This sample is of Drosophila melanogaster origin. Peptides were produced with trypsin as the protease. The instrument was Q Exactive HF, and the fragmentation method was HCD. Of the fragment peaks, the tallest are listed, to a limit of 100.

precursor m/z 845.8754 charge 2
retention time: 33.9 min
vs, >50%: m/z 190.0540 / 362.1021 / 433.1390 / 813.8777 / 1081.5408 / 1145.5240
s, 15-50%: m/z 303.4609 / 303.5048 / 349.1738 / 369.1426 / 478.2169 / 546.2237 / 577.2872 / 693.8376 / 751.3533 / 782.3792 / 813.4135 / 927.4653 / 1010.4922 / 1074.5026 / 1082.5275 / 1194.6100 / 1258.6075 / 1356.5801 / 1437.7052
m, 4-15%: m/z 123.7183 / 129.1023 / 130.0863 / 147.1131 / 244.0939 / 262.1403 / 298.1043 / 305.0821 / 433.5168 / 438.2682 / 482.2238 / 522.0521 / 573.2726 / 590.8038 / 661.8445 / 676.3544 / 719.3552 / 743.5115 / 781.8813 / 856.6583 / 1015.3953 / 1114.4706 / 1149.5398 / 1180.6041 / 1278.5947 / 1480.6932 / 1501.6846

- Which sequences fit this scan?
  - [Acetyl]-M[Oxidation]DGAIAM[Oxidation]NHVVESDK [99%]

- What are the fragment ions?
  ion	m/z
y1-H2O	129.10
y1-NH3	130.09
y1	147.11
b1	190.05
DGA internal	244.09
y2	262.14
b3-CH4SO	298.10
b2	305.08
y3	349.17
b3	362.10
b4-CH4SO	369.14
b4	433.14
y4	478.22
b5-CH4SO	482.22
b5	546.22
y10^2	573.27
y5	577.29
y13-CH4SO^2	661.84
y6	676.35
y13^2	693.84
y14-CH4SO^2	719.36
y14^2	751.35
y7	813.41
precursor-CH4SO^2	813.88
y8	927.47
y9-CH4SO	1010.49
b9	1015.40
y9	1074.50
b10	1114.47
y10	1145.52
b11-CH4SO	1149.54
y11-CH4SO	1194.61
y11	1258.61
y14-CH4SO	1437.71
y14	1501.68

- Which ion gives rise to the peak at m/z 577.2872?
  m/z: 577.2872 | Ion: y5 | Description: the last 5 residues (VESDK), charge 1+

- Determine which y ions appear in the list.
  y1, y2, y3, y4, y5, y6, y7, y8, y9, y10, y11, y13 and y14.

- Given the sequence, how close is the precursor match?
  A theoretical m/z of 845.8742 puts the error at +1.4 ppm.